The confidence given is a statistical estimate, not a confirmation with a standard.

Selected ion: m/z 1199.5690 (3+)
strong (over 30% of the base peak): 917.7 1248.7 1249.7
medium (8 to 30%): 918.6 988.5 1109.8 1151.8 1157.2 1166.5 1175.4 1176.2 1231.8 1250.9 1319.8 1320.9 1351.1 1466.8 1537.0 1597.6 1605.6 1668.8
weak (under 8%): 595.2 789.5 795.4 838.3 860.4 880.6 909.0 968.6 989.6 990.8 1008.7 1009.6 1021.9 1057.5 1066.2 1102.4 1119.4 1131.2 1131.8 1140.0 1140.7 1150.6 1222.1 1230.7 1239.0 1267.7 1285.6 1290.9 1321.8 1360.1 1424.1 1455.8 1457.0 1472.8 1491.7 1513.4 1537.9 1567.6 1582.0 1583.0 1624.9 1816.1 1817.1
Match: WESGLGAHLTEELISSAFSDFAPYAGAEQQQTR
Reliability: probable, 90%
Mods: none; Molecular formula: C159H234N42O54; Monoisotopic mass: 3595.6856 Da; Precursor mass error: -0.1 ppm; Explained intensity: 62%; Bonds covered: 13 of 32; Taxon: Trypanosoma brucei; Stretches of unproven order: W1-I14, S15-A17, E28-Q30, Q31-R33
Assignments:
1248.7  y11
1249.7  y11+i
917.7  y8
1175.4  b22²⁺
1319.8  y12
988.5  y9
1320.9  y12+i
1166.5  b22-H2O²⁺
1537.0  b14
1231.8  y11-NH3
918.6  y8+i
1151.8  y10
1466.8  y13
1597.6  b30²⁺
1668.8  y15
989.6  y9+i
860.4  y7
1537.9  b14+i
1230.7  y11-H2O
1583.0  y14+i
1066.2  b20²⁺
1008.7  b19²⁺
1140.0  b21²⁺
1582.0  y14
1816.1  y16
789.5  y6

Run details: The sample was taken from Trypanosoma brucei brucei TREU927. Conditions of this sample: strain: TREU927; material: affinity-purified mitoribosomal small subunit assembly intermediate. Digest: trypsin. Spectra were acquired on LTQ Orbitrap Elite. Low-resolution MS/MS; allow 0.5 m/z on fragment masses.